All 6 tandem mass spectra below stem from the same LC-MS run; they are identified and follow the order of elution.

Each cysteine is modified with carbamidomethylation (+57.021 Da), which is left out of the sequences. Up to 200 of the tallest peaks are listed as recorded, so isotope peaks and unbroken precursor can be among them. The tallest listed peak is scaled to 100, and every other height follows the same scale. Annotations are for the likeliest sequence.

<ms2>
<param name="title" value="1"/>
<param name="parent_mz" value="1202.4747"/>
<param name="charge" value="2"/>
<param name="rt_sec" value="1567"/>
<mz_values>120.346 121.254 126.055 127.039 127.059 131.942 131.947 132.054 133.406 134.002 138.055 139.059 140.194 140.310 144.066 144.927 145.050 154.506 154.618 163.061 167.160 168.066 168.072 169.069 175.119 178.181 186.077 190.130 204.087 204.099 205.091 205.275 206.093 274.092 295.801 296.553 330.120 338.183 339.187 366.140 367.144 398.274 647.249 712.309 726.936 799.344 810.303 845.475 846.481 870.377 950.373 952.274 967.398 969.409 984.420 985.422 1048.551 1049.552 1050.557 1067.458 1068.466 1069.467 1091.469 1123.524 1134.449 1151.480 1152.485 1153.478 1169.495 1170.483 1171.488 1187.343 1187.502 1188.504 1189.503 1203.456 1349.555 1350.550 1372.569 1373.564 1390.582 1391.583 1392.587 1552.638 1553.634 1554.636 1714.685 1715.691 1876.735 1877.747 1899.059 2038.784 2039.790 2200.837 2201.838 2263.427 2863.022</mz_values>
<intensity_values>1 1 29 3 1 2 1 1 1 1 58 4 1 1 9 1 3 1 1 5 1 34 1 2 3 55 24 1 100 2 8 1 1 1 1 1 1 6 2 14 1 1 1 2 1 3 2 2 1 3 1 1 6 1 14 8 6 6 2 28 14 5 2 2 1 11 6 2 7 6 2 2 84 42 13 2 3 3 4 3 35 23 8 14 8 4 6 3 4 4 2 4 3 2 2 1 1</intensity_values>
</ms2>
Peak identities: 175.12 -> y1+, 338.18 -> y2+, 712.31 -> y5+, 799.34 -> y6+, 870.38 -> y7+, 647.25 -> b6+, 810.30 -> b7+, 138.06 -> HexNAc fragment oxonium, 144.07 -> HexNAc fragment oxonium, 168.07 -> HexNAc-2H2O oxonium, 186.08 -> HexNAc-H2O oxonium, 204.09 -> HexNAc oxonium, 366.14 -> HexHexNAc oxonium, 984.42 -> Y0+, 1187.50 -> Y1+, 1390.58 -> Y2+, 1552.64 -> Y3+, 1714.69 -> Y4+, 1876.74 -> Y5+, 139.06 -> HexNAc fragment oxonium isotope, 169.07 -> HexNAc-2H2O oxonium isotope, 205.09 -> HexNAc oxonium isotope, 206.09 -> HexNAc oxonium 2nd isotope, 339.19 -> y2+ isotope, 367.14 -> HexHexNAc oxonium isotope, 985.42 -> Y0+ isotope, 1188.50 -> Y1+ isotope, 1189.50 -> Y1+ 2nd isotope, 1391.58 -> Y2+ isotope, 1392.59 -> Y2+ 2nd isotope, 1553.63 -> Y3+ isotope, 1554.64 -> Y3+ 2nd isotope, 1715.69 -> Y4+ isotope, 1877.75 -> Y5+ isotope
Proposed sequence: NASNMEYR carrying about 1420 Da of N-glycan of unsettled composition, 0.90

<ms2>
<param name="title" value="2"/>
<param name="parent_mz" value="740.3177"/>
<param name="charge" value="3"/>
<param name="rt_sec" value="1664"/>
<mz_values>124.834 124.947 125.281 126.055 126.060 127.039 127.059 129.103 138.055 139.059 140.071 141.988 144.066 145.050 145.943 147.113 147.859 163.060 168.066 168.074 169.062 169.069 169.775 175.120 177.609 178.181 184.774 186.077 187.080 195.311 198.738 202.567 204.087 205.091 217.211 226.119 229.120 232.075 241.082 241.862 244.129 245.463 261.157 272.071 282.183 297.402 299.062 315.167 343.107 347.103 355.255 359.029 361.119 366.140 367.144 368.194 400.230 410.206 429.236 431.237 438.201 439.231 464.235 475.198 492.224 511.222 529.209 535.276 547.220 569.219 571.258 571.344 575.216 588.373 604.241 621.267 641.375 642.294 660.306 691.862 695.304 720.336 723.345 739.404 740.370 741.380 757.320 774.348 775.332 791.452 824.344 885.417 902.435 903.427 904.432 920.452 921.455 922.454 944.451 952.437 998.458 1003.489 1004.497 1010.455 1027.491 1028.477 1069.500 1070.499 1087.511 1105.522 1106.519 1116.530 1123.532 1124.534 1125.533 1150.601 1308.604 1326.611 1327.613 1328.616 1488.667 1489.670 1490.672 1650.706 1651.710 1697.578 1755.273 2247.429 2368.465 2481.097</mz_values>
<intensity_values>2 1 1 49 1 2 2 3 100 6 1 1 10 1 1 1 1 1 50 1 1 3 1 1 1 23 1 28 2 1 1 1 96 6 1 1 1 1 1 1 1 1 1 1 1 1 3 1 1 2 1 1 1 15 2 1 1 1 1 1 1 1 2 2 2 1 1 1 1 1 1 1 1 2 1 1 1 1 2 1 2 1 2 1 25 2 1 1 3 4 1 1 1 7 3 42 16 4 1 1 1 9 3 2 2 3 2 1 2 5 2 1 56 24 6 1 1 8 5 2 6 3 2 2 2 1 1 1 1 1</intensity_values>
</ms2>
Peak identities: 492.22 -> y4+, 621.27 -> y5+, 429.24 -> b4+, 660.31 -> b6+, 774.35 -> b7+, 129.10 -> y1-H2O+, 475.20 -> y4-NH3+, 642.29 -> b6-H2O+, 757.32 -> b7-NH3+, 138.06 -> HexNAc fragment oxonium, 144.07 -> HexNAc fragment oxonium, 168.07 -> HexNAc-2H2O oxonium, 186.08 -> HexNAc-H2O oxonium, 204.09 -> HexNAc oxonium, 366.14 -> HexHexNAc oxonium, 920.45 -> Y0+, 1123.53 -> Y1+, 1326.61 -> Y2+, 1488.67 -> Y3+, 1650.71 -> Y4+, 229.12 -> internal-VE, 232.08 -> internal-CA, 343.11 -> internal-ECA-H2O, 361.12 -> internal-ECA, 139.06 -> HexNAc fragment oxonium isotope, 169.07 -> HexNAc-2H2O oxonium isotope, 187.08 -> HexNAc-H2O oxonium isotope, 205.09 -> HexNAc oxonium isotope, 367.14 -> HexHexNAc oxonium isotope, 921.46 -> Y0+ isotope, 922.45 -> Y0+ 2nd isotope, 1124.53 -> Y1+ isotope, 1125.53 -> Y1+ 2nd isotope, 1327.61 -> Y2+ isotope, 1328.62 -> Y2+ 2nd isotope, 1489.67 -> Y3+ isotope, 1490.67 -> Y3+ 2nd isotope, 1651.71 -> Y4+ isotope
Proposed sequence: LSVECAN(HexNAc4Hex3)K, 0.90
Theoretical neutral mass: 2217.9193 Da
Bonds covered: 4 of 7
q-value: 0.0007
From protein: Synaptophysin (Syp, Q62277)
Residues: 53-60
Protein's organism: Mus musculus

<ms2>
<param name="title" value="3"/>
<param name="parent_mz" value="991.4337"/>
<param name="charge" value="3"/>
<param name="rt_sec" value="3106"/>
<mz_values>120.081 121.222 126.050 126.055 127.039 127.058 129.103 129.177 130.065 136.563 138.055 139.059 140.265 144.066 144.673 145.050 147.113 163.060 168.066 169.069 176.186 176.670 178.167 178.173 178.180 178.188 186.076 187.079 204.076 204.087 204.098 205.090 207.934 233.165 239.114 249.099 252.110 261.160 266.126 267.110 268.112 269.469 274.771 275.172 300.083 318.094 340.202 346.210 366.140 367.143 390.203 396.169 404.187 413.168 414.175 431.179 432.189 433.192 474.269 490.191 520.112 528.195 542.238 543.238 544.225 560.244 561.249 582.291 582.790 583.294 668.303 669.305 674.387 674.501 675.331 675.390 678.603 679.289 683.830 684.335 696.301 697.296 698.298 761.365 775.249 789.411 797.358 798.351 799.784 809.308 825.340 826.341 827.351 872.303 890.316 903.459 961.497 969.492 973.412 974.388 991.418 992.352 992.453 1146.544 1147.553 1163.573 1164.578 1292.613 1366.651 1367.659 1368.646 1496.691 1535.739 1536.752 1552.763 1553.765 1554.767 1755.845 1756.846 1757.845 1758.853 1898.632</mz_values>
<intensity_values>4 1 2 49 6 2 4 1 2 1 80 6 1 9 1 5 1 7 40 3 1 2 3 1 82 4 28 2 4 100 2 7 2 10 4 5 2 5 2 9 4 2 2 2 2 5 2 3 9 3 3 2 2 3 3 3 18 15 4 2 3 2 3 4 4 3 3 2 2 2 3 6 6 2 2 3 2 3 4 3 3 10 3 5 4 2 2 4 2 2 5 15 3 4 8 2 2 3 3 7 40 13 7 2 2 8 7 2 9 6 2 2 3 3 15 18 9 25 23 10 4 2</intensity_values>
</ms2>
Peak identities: 147.11 -> y1+, 275.17 -> y2+, 346.21 -> y3+, 474.27 -> y4+, 674.39 -> y6+, 789.41 -> y7+, 903.46 -> y8+, 1163.57 -> y10+, 582.29 -> y10++, 1292.61 -> y11+, 261.16 -> b2+, 390.20 -> b3+, 129.10 -> y1-H2O+, 1146.54 -> y10-NH3+, 233.17 -> a2+, 138.06 -> HexNAc fragment oxonium, 144.07 -> HexNAc fragment oxonium, 168.07 -> HexNAc-2H2O oxonium, 186.08 -> HexNAc-H2O oxonium, 204.09 -> HexNAc oxonium, 366.14 -> HexHexNAc oxonium, 528.20 -> Hex2HexNAc oxonium, 1552.76 -> Y0+, 1755.85 -> Y1+, 490.19 -> internal-PYND, 120.08 -> imm(F), 139.06 -> HexNAc fragment oxonium isotope, 169.07 -> HexNAc-2H2O oxonium isotope, 187.08 -> HexNAc-H2O oxonium isotope, 205.09 -> HexNAc oxonium isotope, 367.14 -> HexHexNAc oxonium isotope, 582.79 -> y10++ isotope, 583.29 -> y10++ 2nd isotope, 675.39 -> y6+ isotope, 1147.55 -> y10-NH3+ isotope, 1164.58 -> y10+ isotope, 1553.77 -> Y0+ isotope, 1554.77 -> Y0+ 2nd isotope, 1756.85 -> Y1+ isotope, 1757.85 -> Y1+ 2nd isotope, 1758.85 -> Y1+ 3rd isotope
Proposed sequence: FLEPYN(HexNAc3Hex5)DSIQAQK, 0.90
Theoretical neutral mass: 2971.2592 Da
Bonds covered: 9 of 12
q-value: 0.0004

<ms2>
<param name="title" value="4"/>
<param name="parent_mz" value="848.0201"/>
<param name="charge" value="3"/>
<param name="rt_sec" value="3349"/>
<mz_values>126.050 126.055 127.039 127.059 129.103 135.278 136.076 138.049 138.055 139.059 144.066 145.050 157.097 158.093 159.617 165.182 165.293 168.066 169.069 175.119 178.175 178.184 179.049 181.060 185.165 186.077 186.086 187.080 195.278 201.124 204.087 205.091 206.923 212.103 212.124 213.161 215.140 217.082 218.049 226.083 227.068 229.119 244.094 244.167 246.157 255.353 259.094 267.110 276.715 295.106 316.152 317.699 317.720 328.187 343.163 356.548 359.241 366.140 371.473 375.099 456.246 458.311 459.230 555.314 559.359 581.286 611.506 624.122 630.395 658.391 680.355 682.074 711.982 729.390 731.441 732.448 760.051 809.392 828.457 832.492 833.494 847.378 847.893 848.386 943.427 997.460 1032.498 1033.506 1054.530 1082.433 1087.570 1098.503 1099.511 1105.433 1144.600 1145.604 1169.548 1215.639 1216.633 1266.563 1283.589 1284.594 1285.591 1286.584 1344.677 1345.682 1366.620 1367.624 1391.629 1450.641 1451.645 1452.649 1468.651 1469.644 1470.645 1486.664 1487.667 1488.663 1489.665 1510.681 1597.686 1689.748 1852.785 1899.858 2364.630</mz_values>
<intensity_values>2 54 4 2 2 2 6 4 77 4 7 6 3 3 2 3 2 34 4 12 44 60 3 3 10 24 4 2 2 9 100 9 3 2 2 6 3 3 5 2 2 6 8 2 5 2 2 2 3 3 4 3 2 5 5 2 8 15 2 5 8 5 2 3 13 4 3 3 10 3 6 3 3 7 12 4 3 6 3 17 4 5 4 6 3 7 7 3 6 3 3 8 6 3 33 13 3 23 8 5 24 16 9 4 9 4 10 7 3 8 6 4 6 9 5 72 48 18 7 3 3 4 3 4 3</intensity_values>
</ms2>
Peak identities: 175.12 -> y1+, 581.29 -> y4+, 680.36 -> y5+, 809.39 -> y6+, 997.46 -> y8+, 1098.50 -> y9+, 1169.55 -> y10+, 186.09 -> b2+, 158.09 -> a2+, 138.06 -> HexNAc fragment oxonium, 144.07 -> HexNAc fragment oxonium, 168.07 -> HexNAc-2H2O oxonium, 186.08 -> HexNAc-H2O oxonium, 204.09 -> HexNAc oxonium, 366.14 -> HexHexNAc oxonium, 1283.59 -> Y0+, 1486.66 -> Y1+, 1689.75 -> Y2+, 129.10 -> internal-VG-CO, 157.10 -> internal-VG, 201.12 -> internal-EV-CO, 229.12 -> internal-EV, 136.08 -> imm(Y), 139.06 -> HexNAc fragment oxonium isotope, 169.07 -> HexNAc-2H2O oxonium isotope, 187.08 -> HexNAc-H2O oxonium isotope, 205.09 -> HexNAc oxonium isotope, 1099.51 -> y9+ isotope, 1284.59 -> Y0+ isotope, 1285.59 -> Y0+ 2nd isotope, 1286.58 -> Y0+ 3rd isotope, 1487.67 -> Y1+ isotope, 1488.66 -> Y1+ 2nd isotope, 1489.67 -> Y1+ 3rd isotope
Proposed sequence: N(HexNAc3Hex4)ATGMEVGWYR isolated at M+1, 0.90
Theoretical neutral mass: 2540.0259 Da
Bonds covered: 7 of 10
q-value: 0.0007

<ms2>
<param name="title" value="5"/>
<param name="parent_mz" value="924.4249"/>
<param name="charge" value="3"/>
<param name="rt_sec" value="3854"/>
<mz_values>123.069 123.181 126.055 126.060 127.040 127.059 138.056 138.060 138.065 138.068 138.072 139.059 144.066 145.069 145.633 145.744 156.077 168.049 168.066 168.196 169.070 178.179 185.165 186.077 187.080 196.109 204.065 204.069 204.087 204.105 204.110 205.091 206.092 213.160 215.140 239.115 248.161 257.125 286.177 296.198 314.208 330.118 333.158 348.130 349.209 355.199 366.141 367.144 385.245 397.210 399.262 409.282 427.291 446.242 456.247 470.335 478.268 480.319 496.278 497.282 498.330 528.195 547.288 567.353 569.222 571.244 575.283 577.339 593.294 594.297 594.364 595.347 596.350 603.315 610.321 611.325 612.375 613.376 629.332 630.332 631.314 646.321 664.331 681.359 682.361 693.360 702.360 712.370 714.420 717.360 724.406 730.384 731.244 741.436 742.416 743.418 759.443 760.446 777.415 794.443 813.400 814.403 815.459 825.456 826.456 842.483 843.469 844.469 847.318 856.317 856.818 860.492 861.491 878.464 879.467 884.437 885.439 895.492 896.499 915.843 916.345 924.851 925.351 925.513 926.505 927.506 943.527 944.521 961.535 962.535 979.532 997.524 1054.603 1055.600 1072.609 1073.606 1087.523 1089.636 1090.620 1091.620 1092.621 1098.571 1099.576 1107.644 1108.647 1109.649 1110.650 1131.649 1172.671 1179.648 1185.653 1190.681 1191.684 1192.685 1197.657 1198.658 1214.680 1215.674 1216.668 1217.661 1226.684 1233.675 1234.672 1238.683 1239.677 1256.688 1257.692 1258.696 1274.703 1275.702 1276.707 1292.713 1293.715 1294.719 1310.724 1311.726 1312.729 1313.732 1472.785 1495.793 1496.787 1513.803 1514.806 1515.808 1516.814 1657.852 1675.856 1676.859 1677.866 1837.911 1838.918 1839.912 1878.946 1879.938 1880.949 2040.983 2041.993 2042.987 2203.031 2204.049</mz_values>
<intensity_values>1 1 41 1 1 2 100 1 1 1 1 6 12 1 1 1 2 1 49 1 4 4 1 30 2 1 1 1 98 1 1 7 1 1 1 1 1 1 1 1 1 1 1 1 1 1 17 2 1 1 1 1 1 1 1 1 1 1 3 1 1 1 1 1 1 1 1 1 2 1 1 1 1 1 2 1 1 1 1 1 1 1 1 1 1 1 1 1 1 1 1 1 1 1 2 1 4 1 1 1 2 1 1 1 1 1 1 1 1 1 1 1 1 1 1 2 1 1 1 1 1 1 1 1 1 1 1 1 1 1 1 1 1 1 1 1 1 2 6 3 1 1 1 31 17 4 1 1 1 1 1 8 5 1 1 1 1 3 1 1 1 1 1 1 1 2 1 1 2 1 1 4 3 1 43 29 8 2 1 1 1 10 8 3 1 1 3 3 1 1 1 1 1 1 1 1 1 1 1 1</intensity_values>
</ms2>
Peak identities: 496.28 -> y4+, 610.32 -> y5+, 681.36 -> y6+, 895.49 -> y8+, 314.21 -> b3+, 498.33 -> b5+, 759.44 -> b7+, 860.49 -> b8+, 478.27 -> y4-H2O+, 593.29 -> y5-NH3+, 595.35 -> b6-NH3+, 742.42 -> b7-NH3+, 842.48 -> b8-H2O+, 843.47 -> b8-NH3+, 943.53 -> b9-H2O+, 470.34 -> a5+, 138.06 -> HexNAc fragment oxonium, 144.07 -> HexNAc fragment oxonium, 168.07 -> HexNAc-2H2O oxonium, 186.08 -> HexNAc-H2O oxonium, 204.09 -> HexNAc oxonium, 366.14 -> HexHexNAc oxonium, 1107.64 -> Y0+, 1310.72 -> Y1+, 1513.80 -> Y2+, 1675.86 -> Y3+, 1837.91 -> Y4+, 215.14 -> internal-LT, 286.18 -> internal-TLA, 333.16 -> internal-ANF, 399.26 -> internal-LTLA, 446.24 -> internal-LANF, 145.07 -> HexNAc fragment oxonium isotope, 169.07 -> HexNAc-2H2O oxonium isotope, 187.08 -> HexNAc-H2O oxonium isotope, 205.09 -> HexNAc oxonium isotope, 206.09 -> HexNAc oxonium 2nd isotope, 367.14 -> HexHexNAc oxonium isotope, 497.28 -> y4+ isotope, 594.30 -> y5-NH3+ isotope, 596.35 -> b6-NH3+ isotope, 611.33 -> y5+ isotope, 682.36 -> y6+ isotope, 743.42 -> b7-NH3+ isotope, 760.45 -> b7+ isotope, 844.47 -> b8-NH3+ isotope, 861.49 -> b8+ isotope, 896.50 -> y8+ isotope, 1108.65 -> Y0+ isotope, 1109.65 -> Y0+ 2nd isotope, 1110.65 -> Y0+ 3rd isotope, 1311.73 -> Y1+ isotope, 1312.73 -> Y1+ 2nd isotope, 1313.73 -> Y1+ 3rd isotope, 1514.81 -> Y2+ isotope, 1515.81 -> Y2+ 2nd isotope, 1516.81 -> Y2+ 3rd isotope, 1676.86 -> Y3+ isotope, 1677.87 -> Y3+ 2nd isotope, 1838.92 -> Y4+ isotope, 1839.91 -> Y4+ 2nd isotope
Proposed sequence: VLTLAN(HexNAc5Hex4)FTTK, 0.90
Theoretical neutral mass: 2770.2417 Da
Bonds covered: 7 of 9
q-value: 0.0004
From protein: Thy-1 membrane glycoprotein (Thy1, P01831)
Residues: 89-98
Protein's organism: Mus musculus

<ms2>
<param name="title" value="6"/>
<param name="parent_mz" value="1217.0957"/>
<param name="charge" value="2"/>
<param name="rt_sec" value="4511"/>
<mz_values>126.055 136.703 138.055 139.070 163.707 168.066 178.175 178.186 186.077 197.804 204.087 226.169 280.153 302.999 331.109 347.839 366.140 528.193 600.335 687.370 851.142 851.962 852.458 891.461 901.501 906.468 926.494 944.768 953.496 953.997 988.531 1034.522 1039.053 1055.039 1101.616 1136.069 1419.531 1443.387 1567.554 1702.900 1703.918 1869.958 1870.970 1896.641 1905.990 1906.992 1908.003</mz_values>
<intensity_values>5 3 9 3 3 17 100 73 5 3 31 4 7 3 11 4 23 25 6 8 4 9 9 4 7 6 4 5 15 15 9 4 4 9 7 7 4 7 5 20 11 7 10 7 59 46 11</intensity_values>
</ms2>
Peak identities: 600.34 -> y6+, 687.37 -> y7+, 901.50 -> y9+, 988.53 -> y10+, 1101.62 -> y11+, 138.06 -> HexNAc fragment oxonium, 168.07 -> HexNAc-2H2O oxonium, 186.08 -> HexNAc-H2O oxonium, 204.09 -> HexNAc oxonium, 366.14 -> HexHexNAc oxonium, 528.19 -> Hex2HexNAc oxonium, 851.96 -> Y0++, 953.50 -> Y1++, 1055.04 -> Y2++, 1136.07 -> Y3++, 1702.90 -> Y0+, 1905.99 -> Y1+, 852.46 -> Y0++ isotope, 954.00 -> Y1++ isotope, 1906.99 -> Y1+ isotope, 1908.00 -> Y1+ 2nd isotope
Proposed sequence: N(HexNAc2Hex2)CTLLLSTLSPELGGK, 0.90
Theoretical neutral mass: 2432.1615 Da
Bonds covered: 5 of 15
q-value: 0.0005
From protein: Myelin-associated glycoprotein (Mag, P20917)
Residues: 99-114
Protein's organism: Mus musculus

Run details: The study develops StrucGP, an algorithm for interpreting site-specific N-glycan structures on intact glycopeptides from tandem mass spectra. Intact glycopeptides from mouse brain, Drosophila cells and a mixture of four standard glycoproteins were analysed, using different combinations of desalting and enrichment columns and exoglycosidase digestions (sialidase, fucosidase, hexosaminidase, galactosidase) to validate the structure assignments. Sample conditions: organism: Mus musculus; material: brain; treatment: fucosidase. Peptides were generated by digestion with trypsin. The measurements used Orbitrap Fusion Lumos as the mass spectrometer and HCD for fragmentation.